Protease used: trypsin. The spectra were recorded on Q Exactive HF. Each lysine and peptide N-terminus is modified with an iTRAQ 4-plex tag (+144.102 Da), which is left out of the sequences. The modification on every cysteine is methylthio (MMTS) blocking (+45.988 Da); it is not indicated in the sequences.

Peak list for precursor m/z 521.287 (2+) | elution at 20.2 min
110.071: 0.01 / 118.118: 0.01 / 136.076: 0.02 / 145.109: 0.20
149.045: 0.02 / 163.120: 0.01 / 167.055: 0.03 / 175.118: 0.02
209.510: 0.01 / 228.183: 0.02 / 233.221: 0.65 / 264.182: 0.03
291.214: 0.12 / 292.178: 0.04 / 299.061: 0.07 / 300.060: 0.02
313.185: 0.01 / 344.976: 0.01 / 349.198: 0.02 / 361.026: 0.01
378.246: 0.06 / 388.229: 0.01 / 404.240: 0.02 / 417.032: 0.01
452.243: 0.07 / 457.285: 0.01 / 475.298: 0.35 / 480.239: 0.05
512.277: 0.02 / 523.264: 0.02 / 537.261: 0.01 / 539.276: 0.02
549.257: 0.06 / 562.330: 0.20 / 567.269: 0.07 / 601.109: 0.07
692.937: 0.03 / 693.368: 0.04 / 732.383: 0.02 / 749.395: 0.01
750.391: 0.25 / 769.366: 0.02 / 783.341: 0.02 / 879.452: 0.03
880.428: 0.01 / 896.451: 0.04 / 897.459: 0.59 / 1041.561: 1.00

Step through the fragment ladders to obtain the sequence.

Converting the precursor at m/z 521.287 (2+) to neutral mass gives 1040.559 Da.

y ions read from the C-terminal end; the starting point is water plus a proton (19.018):
y1 291.214: +272.196 = K(+144.10)
y2 378.246: +87.032 = S
y3 475.298: +97.052 = P
y4 562.330: +87.032 = S
y5 693.368: +131.038 = M
y6 750.391: +57.023 = G
Beyond the last y ion, up to the whole peptide (MH+): 291.18 = F with the terminal +144.10

b series (read from the N-terminus; start 1.007, a proton):
b1 292.178: +291.171 = F with the terminal +144.10
b2 349.198: +57.020 = G
b3 480.239: +131.041 = M
b4 567.269: +87.030 = S
Subtracting water and the last b ion from MH+: 456.29 = unidentified residues

The peptide comes out as FGMSPSK, calculated mass 1040.557 Da.

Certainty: 99%
Matched peaks:
cleaved tag	145.109
a1	264.182
y1	291.214
b1	292.178
b2	349.198
y2	378.246
a3	452.243
y3-H2O	457.285
y3	475.298
b3	480.239
precursor-H2O 2+	512.277
a4	539.276
b4-H2O	549.257
y4	562.330
b4	567.269
y5	693.368
y6-H2O	732.383
y6	750.391
precursor	1041.561